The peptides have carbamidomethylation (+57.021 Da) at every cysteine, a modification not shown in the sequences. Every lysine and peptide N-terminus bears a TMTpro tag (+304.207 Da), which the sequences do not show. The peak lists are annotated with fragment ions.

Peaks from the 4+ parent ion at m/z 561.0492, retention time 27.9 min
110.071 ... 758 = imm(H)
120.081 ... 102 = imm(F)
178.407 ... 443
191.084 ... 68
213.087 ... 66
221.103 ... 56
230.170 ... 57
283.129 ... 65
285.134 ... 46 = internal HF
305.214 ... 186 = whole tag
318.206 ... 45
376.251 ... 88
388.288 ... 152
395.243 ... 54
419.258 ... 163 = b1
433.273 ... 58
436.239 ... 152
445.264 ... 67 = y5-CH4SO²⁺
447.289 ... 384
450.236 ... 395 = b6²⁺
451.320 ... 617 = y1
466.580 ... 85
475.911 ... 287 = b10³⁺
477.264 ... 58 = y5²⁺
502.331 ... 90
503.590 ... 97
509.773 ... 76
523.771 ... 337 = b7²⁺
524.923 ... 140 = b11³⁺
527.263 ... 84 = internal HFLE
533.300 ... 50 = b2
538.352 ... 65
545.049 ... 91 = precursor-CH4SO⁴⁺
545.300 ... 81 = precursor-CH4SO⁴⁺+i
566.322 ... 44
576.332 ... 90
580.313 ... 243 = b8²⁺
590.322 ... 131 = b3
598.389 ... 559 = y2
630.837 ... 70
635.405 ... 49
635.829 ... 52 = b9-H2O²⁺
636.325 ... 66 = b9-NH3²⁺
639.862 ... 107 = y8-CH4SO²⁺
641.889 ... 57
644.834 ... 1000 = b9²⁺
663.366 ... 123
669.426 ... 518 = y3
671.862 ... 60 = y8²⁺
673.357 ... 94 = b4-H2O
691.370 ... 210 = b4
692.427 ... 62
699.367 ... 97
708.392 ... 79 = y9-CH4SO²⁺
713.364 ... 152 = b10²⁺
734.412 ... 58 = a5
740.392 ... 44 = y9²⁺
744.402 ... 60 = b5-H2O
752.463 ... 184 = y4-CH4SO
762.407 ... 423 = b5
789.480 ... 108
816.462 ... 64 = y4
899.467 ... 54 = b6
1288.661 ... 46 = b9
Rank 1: NNGTAHFLEHM(+15.99)AFK, probability 0.99
Formula: C88[13C]14H155N23[15N]4O27S | Theoretical neutral mass: 2240.1658 Da | Error: +0.9 ppm | Explained intensity: 73% | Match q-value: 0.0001 | Order taken from the database: none

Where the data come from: Biological source: Homo sapiens. The digesting enzyme was trypsin. Fragment spectra were generated by HCD and measured on Orbitrap Fusion Lumos.